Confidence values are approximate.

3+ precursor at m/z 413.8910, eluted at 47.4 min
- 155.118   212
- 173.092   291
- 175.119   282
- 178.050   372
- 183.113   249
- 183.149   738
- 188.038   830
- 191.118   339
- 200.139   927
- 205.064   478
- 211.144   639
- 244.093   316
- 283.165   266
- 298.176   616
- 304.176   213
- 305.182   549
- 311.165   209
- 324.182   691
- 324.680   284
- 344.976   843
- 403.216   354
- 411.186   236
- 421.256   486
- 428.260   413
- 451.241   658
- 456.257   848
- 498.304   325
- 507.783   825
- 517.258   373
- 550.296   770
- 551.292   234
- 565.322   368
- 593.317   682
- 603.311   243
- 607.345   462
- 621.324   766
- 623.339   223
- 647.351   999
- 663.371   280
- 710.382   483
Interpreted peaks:
| m/z | ion |
|---|---|
| 175.119 | y1 +R |
| 421.256 | y3 +FV |
| 550.296 | y4 +E |
| 647.351 | y5 +P |
| 324.182 | y5^2 |
| 456.257 | b4 |
| 593.317 | b5 +H |
| 428.260 | a4 |
| 565.322 | a5 |
Sequences that fit:
#1 REGLHPEFVR 0.99
Mods: none
Chemical formula: C55H86N18O15
Bonds covered: 5 of 9
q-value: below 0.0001
Stretches of unproven order: R1-L4, F8-V9

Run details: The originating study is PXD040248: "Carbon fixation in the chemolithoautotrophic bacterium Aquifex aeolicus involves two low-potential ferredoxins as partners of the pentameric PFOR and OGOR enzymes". The sample analysed here came from Aquifex aeolicus. The sample: strain: VF5; material: cells; medium: SME mineral medium with thiosulfate under H2/CO2; time: late exponential phase; extract: total protein extract (5% SDS), S-Trap digestion. Enzyme used for proteolysis: trypsin. The measurements used Q Exactive as the mass spectrometer and HCD for fragmentation.